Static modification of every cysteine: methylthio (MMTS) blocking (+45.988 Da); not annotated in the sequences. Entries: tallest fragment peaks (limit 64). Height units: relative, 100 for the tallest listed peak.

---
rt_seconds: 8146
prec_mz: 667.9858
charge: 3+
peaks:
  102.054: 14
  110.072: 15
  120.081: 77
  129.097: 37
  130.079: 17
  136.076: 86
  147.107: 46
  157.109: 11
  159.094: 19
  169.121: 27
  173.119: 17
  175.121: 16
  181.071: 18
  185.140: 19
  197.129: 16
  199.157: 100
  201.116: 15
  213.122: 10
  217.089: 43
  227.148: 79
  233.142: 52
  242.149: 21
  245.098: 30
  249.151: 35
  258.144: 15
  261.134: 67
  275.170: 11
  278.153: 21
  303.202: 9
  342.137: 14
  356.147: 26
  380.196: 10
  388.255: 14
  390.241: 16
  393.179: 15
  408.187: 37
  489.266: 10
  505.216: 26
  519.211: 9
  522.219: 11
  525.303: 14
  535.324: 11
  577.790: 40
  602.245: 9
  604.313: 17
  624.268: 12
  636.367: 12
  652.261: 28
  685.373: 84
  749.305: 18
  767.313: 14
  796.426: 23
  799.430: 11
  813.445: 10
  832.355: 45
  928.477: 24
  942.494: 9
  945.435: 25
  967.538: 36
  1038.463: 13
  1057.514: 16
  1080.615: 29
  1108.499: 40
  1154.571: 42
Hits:
1. DEPYFPVPEEYTFIQK | high, 99%
Mods: none
Formula: C96H132N18O29
Theoretical neutral mass: 2000.9408 Da
Precursor error: -2.6 ppm
Species: Gallus gallus
Neutral mass: 2000.936 Da
Residues the ladder does not order: D1-F5, Q15-K16
Peak annotations: 102.054 is immonium E, 120.081 is immonium F, 136.076 is immonium Y, 258.144 is y2-NH3, 275.170 is y2, 356.147 is int PEE, 388.255 is y3, 519.211 is int PEEY, 535.324 is y4, 577.790 is y9²⁺, 604.313 is int PYFPV, 624.268 is a5, 636.367 is y5, 652.261 is b5, 749.305 is b6, 799.430 is y6, 928.477 is y7, 945.435 is b8, 1057.514 is y8, 1154.571 is y9

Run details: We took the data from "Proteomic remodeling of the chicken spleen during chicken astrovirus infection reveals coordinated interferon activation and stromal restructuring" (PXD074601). Sample species: Gallus gallus. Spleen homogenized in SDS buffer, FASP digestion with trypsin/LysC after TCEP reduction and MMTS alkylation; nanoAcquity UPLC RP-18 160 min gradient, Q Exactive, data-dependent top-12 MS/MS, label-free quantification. Experimental condition: strain: specific-pathogen-free White Leghorn; material: spleen; time: 4 days post-infection. The proteins had been digested by trypsin. MS/MS acquired on Q Exactive.